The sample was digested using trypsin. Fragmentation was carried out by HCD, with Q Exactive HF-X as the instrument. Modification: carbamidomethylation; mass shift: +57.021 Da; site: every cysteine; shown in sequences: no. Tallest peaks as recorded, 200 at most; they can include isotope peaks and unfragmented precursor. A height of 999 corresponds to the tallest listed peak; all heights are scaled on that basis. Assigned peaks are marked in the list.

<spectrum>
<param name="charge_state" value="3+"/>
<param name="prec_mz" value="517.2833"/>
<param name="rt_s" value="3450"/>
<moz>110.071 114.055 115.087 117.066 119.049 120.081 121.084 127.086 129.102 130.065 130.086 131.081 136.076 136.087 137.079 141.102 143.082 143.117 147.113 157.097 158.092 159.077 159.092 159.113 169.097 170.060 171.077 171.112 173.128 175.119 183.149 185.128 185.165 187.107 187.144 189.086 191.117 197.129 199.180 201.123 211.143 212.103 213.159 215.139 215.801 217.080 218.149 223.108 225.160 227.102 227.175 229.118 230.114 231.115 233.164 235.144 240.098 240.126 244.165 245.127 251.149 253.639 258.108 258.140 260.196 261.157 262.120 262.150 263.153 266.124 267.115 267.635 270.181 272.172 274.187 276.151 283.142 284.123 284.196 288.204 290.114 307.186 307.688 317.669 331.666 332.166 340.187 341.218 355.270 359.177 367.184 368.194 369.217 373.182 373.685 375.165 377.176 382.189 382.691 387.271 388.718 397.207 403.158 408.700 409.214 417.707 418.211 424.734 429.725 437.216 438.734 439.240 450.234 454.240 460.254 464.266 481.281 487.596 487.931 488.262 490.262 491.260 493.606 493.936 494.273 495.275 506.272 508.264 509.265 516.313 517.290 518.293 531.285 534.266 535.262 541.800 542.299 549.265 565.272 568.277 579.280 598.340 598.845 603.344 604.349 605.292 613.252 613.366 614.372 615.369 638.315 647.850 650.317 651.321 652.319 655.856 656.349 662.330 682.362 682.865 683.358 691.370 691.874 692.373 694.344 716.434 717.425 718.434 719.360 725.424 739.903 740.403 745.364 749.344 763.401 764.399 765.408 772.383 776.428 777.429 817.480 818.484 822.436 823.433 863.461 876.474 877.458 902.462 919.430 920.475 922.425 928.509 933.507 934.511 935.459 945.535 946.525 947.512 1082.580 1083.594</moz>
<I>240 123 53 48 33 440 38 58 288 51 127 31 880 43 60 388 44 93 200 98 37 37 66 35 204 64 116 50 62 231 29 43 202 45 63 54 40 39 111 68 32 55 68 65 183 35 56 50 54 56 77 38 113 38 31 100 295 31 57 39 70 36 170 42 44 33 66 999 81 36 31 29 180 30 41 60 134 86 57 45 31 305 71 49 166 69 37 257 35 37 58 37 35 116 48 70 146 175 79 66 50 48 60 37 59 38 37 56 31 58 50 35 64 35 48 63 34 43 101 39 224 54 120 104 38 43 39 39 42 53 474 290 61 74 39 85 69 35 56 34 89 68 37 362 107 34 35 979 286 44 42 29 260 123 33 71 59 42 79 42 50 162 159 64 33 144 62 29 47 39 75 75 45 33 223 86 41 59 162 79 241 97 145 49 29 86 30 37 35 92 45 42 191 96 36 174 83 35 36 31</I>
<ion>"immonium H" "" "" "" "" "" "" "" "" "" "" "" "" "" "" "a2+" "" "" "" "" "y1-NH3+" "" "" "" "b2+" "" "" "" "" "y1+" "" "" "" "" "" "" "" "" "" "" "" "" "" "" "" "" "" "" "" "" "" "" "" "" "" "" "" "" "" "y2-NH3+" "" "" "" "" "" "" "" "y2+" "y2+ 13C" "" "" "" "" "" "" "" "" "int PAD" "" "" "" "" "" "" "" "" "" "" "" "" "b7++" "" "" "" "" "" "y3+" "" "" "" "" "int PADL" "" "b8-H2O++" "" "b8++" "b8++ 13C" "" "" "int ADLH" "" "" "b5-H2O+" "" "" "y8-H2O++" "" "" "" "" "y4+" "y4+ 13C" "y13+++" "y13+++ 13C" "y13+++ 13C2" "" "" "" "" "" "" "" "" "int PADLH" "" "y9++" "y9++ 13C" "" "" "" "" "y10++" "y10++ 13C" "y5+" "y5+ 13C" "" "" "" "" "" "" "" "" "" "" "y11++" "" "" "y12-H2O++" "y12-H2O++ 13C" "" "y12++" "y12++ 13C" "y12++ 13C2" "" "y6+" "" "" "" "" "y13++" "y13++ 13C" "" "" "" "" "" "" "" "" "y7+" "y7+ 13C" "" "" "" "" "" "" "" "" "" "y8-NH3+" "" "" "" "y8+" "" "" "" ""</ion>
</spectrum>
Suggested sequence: APADLHQTLLIDSR
Est. probability: 99%
Elemental formula: C67H112N20O22
Theoretical neutral mass: 1548.8260 Da
Matched intensity: 29%
Backbone bonds with an ion: 13 of 13
Precursor neutral mass: 1548.828 Da
Peptide ends: one end was not made by the enzyme